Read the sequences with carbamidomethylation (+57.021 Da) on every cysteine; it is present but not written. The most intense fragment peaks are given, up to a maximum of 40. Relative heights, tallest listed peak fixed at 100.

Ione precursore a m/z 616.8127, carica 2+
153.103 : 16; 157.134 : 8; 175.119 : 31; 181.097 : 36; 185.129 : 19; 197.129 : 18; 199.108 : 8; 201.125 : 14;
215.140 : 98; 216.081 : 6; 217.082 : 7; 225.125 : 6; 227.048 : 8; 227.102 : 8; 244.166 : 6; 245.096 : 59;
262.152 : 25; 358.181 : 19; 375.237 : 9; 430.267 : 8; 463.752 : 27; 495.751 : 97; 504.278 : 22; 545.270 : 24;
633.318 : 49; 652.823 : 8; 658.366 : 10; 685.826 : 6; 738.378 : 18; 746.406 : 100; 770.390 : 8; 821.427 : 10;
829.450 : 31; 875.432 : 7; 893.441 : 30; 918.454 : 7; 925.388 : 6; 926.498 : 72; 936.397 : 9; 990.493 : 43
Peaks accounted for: 175.119: y1 | 262.152: y2 | 375.237: y3 | 504.278: y4 | 633.318: y5 | 746.406: y6 | 893.441: y7 | 990.493: y8 | 495.751: y8++ | 875.432: y7-H2O | 926.498: y8-CH4SO | 463.752: y8-CH4SO++ | 225.125: b2-H2O | 215.140: a2 | 201.125: int(IS) | 245.096: int(PM(+15.99)) | 358.181: int(IPM(+15.99))
Potential peptides: {"EIPM(+15.99)LEEISR": "99%"}
Formula: C52H89N13O19S | Calculated monoisotopic mass: 1231.6118 Da | Precursor error: -0.8 ppm | Matched intensity: 71% | Bonds covered: 8 of 9 | Precursor neutral mass: 1231.611 Da

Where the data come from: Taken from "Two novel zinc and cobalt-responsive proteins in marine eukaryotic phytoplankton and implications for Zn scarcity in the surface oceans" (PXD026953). Recorded for this sample: organism: Thalassiosira pseudonana; strain: CCMP1335; material: whole cells; treatment: cobalt added (no zinc); time: log phase; medium: EDTA-buffered trace metal seawater medium. Protease for the digest: trypsin. Recorded on Q Exactive.